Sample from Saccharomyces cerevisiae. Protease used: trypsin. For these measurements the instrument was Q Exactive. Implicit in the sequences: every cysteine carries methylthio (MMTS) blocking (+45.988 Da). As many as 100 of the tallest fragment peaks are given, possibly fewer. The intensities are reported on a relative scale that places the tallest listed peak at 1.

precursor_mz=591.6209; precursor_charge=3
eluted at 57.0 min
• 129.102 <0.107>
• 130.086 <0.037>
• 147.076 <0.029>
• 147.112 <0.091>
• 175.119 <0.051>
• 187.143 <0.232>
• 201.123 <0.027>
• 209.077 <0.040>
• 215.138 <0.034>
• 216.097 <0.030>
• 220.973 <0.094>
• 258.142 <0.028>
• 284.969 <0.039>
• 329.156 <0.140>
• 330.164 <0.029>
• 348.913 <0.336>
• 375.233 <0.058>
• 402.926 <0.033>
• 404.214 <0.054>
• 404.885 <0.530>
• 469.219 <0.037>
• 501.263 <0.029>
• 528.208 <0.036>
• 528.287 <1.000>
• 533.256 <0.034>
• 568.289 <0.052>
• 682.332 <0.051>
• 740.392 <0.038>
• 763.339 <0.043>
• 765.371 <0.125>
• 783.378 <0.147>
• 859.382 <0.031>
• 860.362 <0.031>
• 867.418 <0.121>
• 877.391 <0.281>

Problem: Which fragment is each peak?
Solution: 147.11 [y1 +K] | 404.21 [y4 +GAE] | 533.26 [y5 +E] | 763.34 [y7 +TE] | 877.39 [y8 +N] | 469.22 [b4] | 568.29 [b5 +V] | 682.33 [b6 +N] | 783.38 [b7 +T] | 129.10 [y1-H2O] | 130.09 [y1-NH3] | 258.14 [y2-H2O] | 330.16 [y3-NH3] | 859.38 [y8-H2O] | 860.36 [y8-NH3] | 765.37 [b7-H2O]

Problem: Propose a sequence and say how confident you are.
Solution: M(ox)AHIVNTINTEEGAEK
How sure: near certain, 99%
Alternatives: none

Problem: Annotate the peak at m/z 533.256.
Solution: The annotation at m/z 533.256 is y5, which stands for the last 5 residues (EGAEK), charge 1+.

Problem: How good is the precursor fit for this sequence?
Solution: Computed m/z 591.6210, giving -0.1 ppm error.

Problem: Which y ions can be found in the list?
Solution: y1, y4, y5, y7 and y8.